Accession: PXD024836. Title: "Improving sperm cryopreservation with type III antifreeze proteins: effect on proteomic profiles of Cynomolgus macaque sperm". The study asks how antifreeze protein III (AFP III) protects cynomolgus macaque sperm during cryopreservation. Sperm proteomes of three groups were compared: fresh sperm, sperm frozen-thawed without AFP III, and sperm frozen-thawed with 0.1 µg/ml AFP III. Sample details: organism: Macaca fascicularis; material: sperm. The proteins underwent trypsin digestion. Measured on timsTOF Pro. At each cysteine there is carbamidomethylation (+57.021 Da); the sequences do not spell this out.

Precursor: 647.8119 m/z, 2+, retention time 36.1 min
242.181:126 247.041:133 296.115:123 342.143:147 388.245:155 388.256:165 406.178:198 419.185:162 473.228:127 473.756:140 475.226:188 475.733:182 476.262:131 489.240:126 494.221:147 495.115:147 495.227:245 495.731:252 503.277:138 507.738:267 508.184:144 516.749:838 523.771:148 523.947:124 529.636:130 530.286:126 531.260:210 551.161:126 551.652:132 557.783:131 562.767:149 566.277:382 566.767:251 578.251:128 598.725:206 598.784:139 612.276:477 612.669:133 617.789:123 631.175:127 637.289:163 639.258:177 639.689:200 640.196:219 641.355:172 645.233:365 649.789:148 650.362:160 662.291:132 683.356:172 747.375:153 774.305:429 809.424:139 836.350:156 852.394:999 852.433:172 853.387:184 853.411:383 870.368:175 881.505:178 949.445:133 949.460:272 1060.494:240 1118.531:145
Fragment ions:
| m/z | ion |
|---|---|
| 388.256 | y(3) |
| 503.277 | y(4) |
| 650.362 | y(5) |
| 852.394 | y(7) |
| 949.460 | y(8) |
| 475.226 | y(8)^2+ |
| 516.749 | y(9)^2+ |
| 566.277 | y(10)^2+ |
| 747.375 | y(6)-H2O |
| 507.738 | y(9)-H2O^2+ |
| 557.783 | y(10)-NH3^2+ |
Possible peptides: {"YVT[Dehydrated]PSDFDQLK": 0.90}
Mods: dehydration on T3 | Mass error: -11.5 ppm | Backbone bonds with an ion: 7 of 10 | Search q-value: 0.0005 | Neutral mass: 1293.609 Da | Order not fixed by the main ion series: S5-D6, Q9-K11